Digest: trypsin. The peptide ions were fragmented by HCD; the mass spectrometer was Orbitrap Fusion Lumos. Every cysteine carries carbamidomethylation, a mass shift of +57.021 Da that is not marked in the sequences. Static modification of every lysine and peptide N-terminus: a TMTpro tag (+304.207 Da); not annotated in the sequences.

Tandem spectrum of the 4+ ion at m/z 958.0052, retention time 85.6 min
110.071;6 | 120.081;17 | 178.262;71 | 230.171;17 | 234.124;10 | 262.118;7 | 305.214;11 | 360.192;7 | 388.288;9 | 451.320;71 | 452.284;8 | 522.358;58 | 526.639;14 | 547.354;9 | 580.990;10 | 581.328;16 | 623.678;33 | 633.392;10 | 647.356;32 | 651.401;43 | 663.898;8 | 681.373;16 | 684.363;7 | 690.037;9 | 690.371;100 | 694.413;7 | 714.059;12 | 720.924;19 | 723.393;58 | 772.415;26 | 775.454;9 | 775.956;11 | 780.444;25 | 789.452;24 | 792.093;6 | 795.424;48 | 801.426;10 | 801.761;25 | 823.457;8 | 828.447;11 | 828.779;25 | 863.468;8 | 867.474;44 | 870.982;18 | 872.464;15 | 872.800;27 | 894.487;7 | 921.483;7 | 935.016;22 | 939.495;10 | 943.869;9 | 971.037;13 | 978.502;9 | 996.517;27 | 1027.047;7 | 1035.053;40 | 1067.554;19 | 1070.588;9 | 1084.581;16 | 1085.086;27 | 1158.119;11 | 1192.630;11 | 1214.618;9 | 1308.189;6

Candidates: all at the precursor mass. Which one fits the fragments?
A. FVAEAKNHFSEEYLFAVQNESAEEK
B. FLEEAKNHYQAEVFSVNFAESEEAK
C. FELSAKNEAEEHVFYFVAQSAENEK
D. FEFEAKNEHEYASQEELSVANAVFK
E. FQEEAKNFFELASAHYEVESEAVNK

Candidate B: FLEEAKNHYQAEVFSVNFAESEEAK.

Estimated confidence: secure, 98%
Assignments: imm(H) at 110.071, imm(F) at 120.081, internal-NF-CO at 234.124, internal-NF at 262.118, cleaved tag at 305.214, y1 at 451.320, b1 at 452.284, y2 at 522.358, b8(3+) at 526.639, b2-H2O at 547.354, b9(3+) at 580.990, b9(3+)+i at 581.328, b10(3+) at 623.678, y3-H2O at 633.392, b11(3+) at 647.356, y3 at 651.401, b6(2+) at 663.898, b12(3+) at 690.371, b3 at 694.413, b7(2+) at 720.924, b13(3+) at 723.393, b14(3+) at 772.415, y4 at 780.444, b8(2+) at 789.452, b15(3+) at 801.426, b15(3+)+i at 801.761, b4 at 823.457, y5 at 867.474, b9(2+) at 870.982, b17(3+) at 872.464, b17(3+)+i at 872.800, b5 at 894.487, b18(3+) at 921.483, b10(2+) at 935.016, y6-H2O at 978.502, y6 at 996.517, b12(2+) at 1035.053, y7 at 1067.554, b13(2+) at 1084.581, b13(2+)+i at 1085.086, b14(2+) at 1158.119, b15-H2O(2+) at 1192.630, y8 at 1214.618, b17(2+) at 1308.189